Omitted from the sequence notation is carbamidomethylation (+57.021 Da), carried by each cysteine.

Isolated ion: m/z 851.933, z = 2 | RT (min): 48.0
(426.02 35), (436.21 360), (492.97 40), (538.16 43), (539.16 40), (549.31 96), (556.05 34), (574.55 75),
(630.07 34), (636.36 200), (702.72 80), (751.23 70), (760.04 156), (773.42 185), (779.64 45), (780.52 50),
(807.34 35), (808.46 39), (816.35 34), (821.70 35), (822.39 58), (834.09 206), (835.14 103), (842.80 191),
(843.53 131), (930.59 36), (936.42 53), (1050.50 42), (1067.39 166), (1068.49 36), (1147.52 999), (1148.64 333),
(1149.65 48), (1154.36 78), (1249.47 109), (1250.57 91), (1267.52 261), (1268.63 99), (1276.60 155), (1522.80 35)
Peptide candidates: {"ALNGAEPNYHSLPSAR(+6.02)": "99%"}
Modifications: a heavy SILAC label on R16
Chemical formula: C67[13C]6H113N23O24
Calculated monoisotopic mass: 1701.8530 Da
Matched intensity: 77%
Cleavages seen: 11 of 15
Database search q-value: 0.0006
Measured neutral mass: 1701.851 Da
Order taken from the database: G4-A5, P7-N8, P13-A15
Matched peaks: 436.21 -> y4 | 538.16 -> b6-H2O | 549.31 -> y5 | 636.36 -> y6 | 702.72 -> y13++ | 760.04 -> y14++ | 773.42 -> y7 | 807.34 -> y15-H2O++ | 816.35 -> y15++ | 842.80 -> prec-H2O++ | 936.42 -> y8 | 1067.39 -> b10 | 1068.49 -> b10 isotope | 1147.52 -> y10 | 1148.64 -> y10 isotope | 1154.36 -> b11 | 1249.47 -> b12-H2O | 1250.57 -> b12-H2O isotope | 1267.52 -> b12 | 1268.63 -> b12 isotope | 1276.60 -> y11 | 1522.80 -> b15

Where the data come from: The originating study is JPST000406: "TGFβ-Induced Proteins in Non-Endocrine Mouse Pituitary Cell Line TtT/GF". Sample from Mus musculus. Recorded for this sample: strain: TtT/GF; material: cultured cells; silac mix: vehicle (light) and TGFβ (heavy); fraction: fraction 16. The protease here was trypsin. The data come from LTQ Orbitrap. Fragment masses are of low resolution, good to about 0.5 m/z.